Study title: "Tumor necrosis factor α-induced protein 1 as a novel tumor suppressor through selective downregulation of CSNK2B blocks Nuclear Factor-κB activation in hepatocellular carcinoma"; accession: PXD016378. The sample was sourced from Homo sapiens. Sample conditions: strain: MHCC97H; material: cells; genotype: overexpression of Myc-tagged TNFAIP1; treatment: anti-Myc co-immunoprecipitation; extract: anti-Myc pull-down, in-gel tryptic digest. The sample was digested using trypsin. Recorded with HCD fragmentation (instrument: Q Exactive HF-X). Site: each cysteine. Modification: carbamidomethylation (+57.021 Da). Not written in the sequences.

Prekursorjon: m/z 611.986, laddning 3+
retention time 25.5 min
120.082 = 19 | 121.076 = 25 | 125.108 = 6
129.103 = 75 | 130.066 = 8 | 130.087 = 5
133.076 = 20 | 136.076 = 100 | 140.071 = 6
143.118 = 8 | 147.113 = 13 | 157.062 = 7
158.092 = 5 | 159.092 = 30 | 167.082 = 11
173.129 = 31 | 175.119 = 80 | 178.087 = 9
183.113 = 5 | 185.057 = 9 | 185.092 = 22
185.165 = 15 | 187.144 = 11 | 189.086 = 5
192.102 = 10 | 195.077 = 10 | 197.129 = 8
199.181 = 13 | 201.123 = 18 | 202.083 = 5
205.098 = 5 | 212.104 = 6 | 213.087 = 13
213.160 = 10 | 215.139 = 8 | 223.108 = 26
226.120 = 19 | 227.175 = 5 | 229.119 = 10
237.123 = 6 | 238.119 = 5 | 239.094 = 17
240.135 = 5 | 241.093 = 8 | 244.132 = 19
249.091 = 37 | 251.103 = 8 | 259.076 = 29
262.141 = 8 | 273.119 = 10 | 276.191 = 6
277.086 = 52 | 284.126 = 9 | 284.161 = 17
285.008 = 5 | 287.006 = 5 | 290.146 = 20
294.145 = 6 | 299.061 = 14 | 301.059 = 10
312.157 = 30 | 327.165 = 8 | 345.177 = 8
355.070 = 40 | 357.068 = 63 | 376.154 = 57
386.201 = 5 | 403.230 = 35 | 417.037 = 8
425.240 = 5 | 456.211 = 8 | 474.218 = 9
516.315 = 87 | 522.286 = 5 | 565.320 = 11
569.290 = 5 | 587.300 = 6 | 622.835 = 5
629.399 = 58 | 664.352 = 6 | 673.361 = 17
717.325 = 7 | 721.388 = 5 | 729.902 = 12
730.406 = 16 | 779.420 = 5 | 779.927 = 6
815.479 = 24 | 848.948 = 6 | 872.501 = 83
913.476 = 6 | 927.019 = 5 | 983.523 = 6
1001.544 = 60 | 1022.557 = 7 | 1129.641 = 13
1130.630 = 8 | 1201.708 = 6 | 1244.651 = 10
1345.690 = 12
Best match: M(ox)EVLTDKEGWILIDR 99%
Modifications: oxidation on M1
Formula: C81H132N20O26S
Monoisotopic mass: 1832.9342 Da
Intensity explained: 54%
Backbone bonds with an ion: 13 of 14
Organism: Homo sapiens
Measured neutral mass: 1832.936 Da
Residues whose order the peaks leave open: M1-E2
Peak identities: [(175.119, "y1"), (290.146, "y2"), (403.230, "y3"), (516.315, "y4"), (629.399, "y5"), (815.479, "y6"), (872.501, "y7"), (1001.544, "y8"), (1129.641, "y9"), (565.320, "y9++"), (622.835, "y10++"), (673.361, "y11++"), (729.902, "y12++"), (277.086, "b2"), (376.154, "b3"), (158.092, "y1-NH3"), (273.119, "y2-NH3"), (386.201, "y3-NH3"), (983.523, "y8-H2O"), (664.352, "y11-H2O++"), (721.388, "y12-NH3++"), (213.087, "b2-CH4SO"), (259.076, "b2-H2O"), (312.157, "b3-CH4SO"), (425.240, "b4-CH4SO"), (249.091, "a2"), (185.165, "internal VL-CO"), (187.144, "internal LT-CO"), (197.129, "internal LT-H2O"), (199.181, "internal IL-CO"), (201.123, "internal EV-CO"), (213.160, "internal VL"), (215.139, "internal LT"), (227.175, "internal IL"), (229.119, "internal EV"), (244.132, "internal DK"), (327.165, "internal TDK-H2O"), (345.177, "internal TDK"), (474.218, "internal TDKE"), (159.092, "immonium W"), (730.406, "y12++ iso1")]